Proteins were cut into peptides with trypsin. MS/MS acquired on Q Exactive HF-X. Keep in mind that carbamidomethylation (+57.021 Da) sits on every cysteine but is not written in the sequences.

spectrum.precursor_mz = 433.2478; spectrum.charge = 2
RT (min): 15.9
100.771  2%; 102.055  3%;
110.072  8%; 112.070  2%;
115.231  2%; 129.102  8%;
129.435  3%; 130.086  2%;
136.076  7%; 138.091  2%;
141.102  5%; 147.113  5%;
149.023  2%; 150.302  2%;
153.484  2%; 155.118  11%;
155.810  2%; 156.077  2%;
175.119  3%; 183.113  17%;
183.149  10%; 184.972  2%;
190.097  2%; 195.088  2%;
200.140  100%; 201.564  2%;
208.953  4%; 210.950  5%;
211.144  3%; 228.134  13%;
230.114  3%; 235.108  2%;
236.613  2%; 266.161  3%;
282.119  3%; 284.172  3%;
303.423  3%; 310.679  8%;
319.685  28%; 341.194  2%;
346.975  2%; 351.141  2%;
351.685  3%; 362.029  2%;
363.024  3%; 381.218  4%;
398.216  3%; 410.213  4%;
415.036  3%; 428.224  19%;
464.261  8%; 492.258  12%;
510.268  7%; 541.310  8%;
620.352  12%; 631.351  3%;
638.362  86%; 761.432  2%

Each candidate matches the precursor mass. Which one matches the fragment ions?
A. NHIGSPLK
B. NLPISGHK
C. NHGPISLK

(B)
The matched b and y ions number 1 for A, 8 for B and 1 for C.

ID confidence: confident, 99%
Identified fragments:
- 110.072: imm. H
- 129.102: y1-H2O
- 130.086: y1-NH3
- 147.113: y1
- 183.149: LP-CO internal
- 195.088: GH internal
- 200.140: a2
- 211.144: LP internal
- 228.134: b2
- 266.161: y2-H2O
- 282.119: SGH internal
- 284.172: y2
- 310.679: y6-H2O(2+)
- 319.685: y6(2+)
- 341.194: y3
- 351.685: b7-NH3(2+)
- 410.213: y4-H2O
- 428.224: y4
- 492.258: PISGH internal
- 541.310: y5
- 620.352: y6-H2O
- 638.362: y6